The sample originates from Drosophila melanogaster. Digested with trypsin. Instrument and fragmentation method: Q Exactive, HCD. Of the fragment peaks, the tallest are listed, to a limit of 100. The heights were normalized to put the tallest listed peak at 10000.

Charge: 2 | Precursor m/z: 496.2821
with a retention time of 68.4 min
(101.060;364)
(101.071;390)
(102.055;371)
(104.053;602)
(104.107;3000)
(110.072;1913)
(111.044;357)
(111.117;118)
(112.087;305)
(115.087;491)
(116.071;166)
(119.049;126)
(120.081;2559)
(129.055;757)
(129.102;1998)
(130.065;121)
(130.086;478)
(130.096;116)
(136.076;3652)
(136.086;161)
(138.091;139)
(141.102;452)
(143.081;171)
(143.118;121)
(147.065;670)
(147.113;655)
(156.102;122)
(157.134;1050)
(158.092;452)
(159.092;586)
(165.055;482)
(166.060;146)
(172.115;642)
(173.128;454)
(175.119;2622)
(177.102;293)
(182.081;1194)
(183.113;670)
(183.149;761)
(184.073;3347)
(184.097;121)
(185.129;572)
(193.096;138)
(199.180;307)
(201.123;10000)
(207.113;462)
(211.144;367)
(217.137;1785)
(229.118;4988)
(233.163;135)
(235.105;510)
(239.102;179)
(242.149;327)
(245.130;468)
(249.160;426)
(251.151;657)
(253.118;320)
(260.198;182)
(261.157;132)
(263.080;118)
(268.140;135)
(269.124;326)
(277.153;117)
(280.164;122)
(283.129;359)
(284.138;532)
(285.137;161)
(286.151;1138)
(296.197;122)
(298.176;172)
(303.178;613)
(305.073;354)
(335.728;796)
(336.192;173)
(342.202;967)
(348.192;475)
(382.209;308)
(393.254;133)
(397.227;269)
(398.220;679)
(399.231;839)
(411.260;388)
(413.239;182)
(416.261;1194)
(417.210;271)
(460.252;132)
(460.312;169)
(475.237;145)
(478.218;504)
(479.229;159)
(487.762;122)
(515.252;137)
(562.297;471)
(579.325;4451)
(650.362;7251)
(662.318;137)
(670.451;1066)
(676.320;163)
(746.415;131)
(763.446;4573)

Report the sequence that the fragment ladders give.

The precursor ion (m/z 496.2821, charge 2+) has a neutral mass of 990.550 Da.

The y ladder begins at 19.018 (water plus a proton) and is read from the C-terminus:
y1 175.119: +156.101 = R
y2 303.178: +128.059 = Q
y3 416.261: +113.083 = L/I
y4 579.325: +163.064 = Y
y5 650.362: +71.037 = A
y6 763.446: +113.084 = L/I
Mass difference, last y ion to MH+: 228.11 = a gap that may be D + L/I, or E + V, or M + P (this step gives no order)

b series (read from the N-terminus; start 1.007, a proton):
b2 229.118: +228.111 = a gap that may be D + L/I, or E + V, or M + P (this step gives no order)
b3 342.202: +113.084 = L/I
b4 413.239: +71.037 = A

Together the steps give (228.111 Da)LAYLQR, with each open stretch written as its mass. L = Leu or Ile.

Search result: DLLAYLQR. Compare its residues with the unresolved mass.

The gap of 228.111 is DL, calculated 228.111.
Calculated mass 990.550 Da; observed 990.550 Da.

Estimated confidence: high
Explained peaks:
ion	m/z
y1	175.12
y2	303.18
y3	416.26
y4	579.33
y5	650.36
y6	763.45
b2	229.12
b3	342.20
b4	413.24
y1-NH3	158.09
y2-NH3	286.15
y3-NH3	399.23
y4-NH3	562.30
y6-NH3	746.42
a2	201.12
int LA-CO	157.13
int LA	185.13
int LQ	242.15
int YL-CO	249.16
int YL	277.15
int LAY	348.19
immonium Q	101.07
immonium R-NH3	112.09
immonium Y	136.08